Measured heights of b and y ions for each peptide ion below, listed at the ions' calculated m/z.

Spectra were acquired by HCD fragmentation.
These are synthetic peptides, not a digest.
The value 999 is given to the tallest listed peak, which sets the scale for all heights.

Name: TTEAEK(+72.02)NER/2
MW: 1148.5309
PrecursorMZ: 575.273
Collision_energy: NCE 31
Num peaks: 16
203.1026 607 b(2)
304.1616 120 y(2)
332.1452 106 b(3)
374.1852 88 y(5)^2+
403.1823 23 b(4)
409.7038 34 y(6)^2+
418.2045 285 y(3)
474.2251 46 y(7)^2+
524.7489 48 y(8)^2+
532.2249 40 b(5)
618.3206 532 y(4)
732.3410 29 b(6)
747.3632 441 y(5)
818.4003 999 y(6)
947.4429 975 y(7)
1048.4906 50 y(8)

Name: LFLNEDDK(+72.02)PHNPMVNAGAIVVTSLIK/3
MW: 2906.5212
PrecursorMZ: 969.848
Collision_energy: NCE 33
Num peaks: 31
147.1128 328 y(1)
260.1969 181 y(2)
261.1598 999 b(2)
373.2809 57 y(3)
374.2438 121 b(3)
460.3130 154 y(4)
561.3607 206 y(5)
617.3293 62 b(5)
641.3091 39 b(10)^2+
660.4291 225 y(6)
759.4974 297 y(7)
872.5815 156 y(8)
931.0219 226 y(18)^2+
943.6187 108 y(9)
1000.6401 416 y(10)
1031.0798 81 y(19)^2+
1047.4993 43 b(8)
1071.6772 173 y(11)
1146.1068 108 y(21)^2+
1185.7201 321 y(12)
1210.6282 109 y(22)^2+
1267.6495 193 y(23)^2+
1268.1310 283 b(23)^2+
1284.7886 148 y(13)
1324.1917 85 y(24)^2+
1324.6731 214 b(24)^2+
1395.6539 61 b(11)
1512.8818 430 y(15)
1626.9247 106 y(16)
1722.8156 48 b(14)
1861.0364 61 y(18)

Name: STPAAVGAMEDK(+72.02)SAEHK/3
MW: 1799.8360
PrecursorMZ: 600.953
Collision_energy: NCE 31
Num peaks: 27
147.1128 999 y(1)
189.0870 234 b(2)
284.1717 892 y(2)
386.2034 9 y(6)^2+
413.2143 43 y(3)
443.7169 36 y(7)^2+
484.2514 52 y(4)
508.2382 50 y(8)^2+
571.2834 166 y(5)
573.7584 94 y(9)^2+
609.2770 38 y(10)^2+
637.7877 167 y(11)^2+
655.3409 5 b(8)
687.3219 225 y(12)^2+
722.8405 129 y(13)^2+
758.3590 73 y(14)^2+
771.3995 170 y(6)
806.8854 140 y(15)^2+
886.4265 74 y(7)
915.4241 3 b(10)
1015.4691 131 y(8)
1146.5095 63 y(9)
1217.5466 35 y(10)
1274.5681 88 y(11)
1373.6366 33 y(12)
1444.6737 27 y(13)
1515.7108 2 y(14)

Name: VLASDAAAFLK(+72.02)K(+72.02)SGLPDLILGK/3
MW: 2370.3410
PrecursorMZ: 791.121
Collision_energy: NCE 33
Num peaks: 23
147.1128 342 y(1)
204.1343 324 y(2)
213.1598 606 b(2)
284.1969 265 b(3)
317.2183 631 y(3)
371.2289 74 b(4)
378.2367 116 y(7)^2+
430.3024 229 y(4)
543.3865 181 y(5)
557.2930 277 b(6)
628.3301 164 b(7)
699.3672 178 b(8)
755.4662 999 y(7)
846.4356 217 b(9)
868.5502 123 y(8)
872.5164 166 y(15)^2+
914.9882 78 b(17)^2+
925.5717 492 y(9)
959.5197 87 b(10)
1012.6037 899 y(10)
1159.6357 81 b(11)
1212.7198 411 y(11)
1412.8359 71 y(12)

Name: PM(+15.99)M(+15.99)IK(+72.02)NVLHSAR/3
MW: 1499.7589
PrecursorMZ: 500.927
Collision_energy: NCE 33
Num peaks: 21
175.1190 999 y(1)
235.6271 179 y(4)^2+
245.0954 105 b(2)
246.1561 105 y(2)
333.1881 256 y(3)
341.7034 57 y(6)^2+
353.1691 83 b(5)^2+
392.1308 80 b(3)
470.2470 826 y(4)
498.7829 123 y(8)^2+
505.2149 91 b(4)
555.3250 103 y(9)^2+
583.3311 467 y(5)
682.3995 91 y(6)
702.3604 68 y(11)^2+
705.3310 109 b(5)
796.4424 255 y(7)
819.3739 186 b(6)
918.4423 74 b(7)
996.5585 108 y(8)
1109.6426 63 y(9)